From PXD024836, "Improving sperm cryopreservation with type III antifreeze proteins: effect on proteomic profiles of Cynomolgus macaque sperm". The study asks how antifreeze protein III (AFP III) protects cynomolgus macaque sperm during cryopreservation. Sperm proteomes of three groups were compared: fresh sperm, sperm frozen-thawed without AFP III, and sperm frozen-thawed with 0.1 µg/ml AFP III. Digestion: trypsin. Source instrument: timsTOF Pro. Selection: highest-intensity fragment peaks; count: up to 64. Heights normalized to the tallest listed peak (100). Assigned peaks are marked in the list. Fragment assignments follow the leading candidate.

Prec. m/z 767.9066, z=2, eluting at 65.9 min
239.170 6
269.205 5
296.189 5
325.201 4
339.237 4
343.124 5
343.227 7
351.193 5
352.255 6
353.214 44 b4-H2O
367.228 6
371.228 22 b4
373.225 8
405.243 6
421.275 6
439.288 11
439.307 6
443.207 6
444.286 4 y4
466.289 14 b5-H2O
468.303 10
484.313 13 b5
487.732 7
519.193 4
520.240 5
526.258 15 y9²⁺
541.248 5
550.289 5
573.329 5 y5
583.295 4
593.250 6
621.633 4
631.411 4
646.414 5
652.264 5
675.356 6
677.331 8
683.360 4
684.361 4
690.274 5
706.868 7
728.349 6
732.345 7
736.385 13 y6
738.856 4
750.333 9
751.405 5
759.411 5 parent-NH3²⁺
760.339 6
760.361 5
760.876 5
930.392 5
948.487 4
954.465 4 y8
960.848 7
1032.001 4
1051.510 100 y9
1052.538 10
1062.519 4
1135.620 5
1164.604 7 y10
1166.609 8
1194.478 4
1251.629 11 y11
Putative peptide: AVISLPSMYEGLVR [high, 99%]
Formula: C69H115N17O20S
Precursor mass error: -15.5 ppm
Intensity explained: 47%
Backbone bonds with an ion: 7 of 13
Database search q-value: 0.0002
Cleavage: one end was not made by the enzyme
Order not shown by the fragments: A1-I3, S7-M8, G11-R14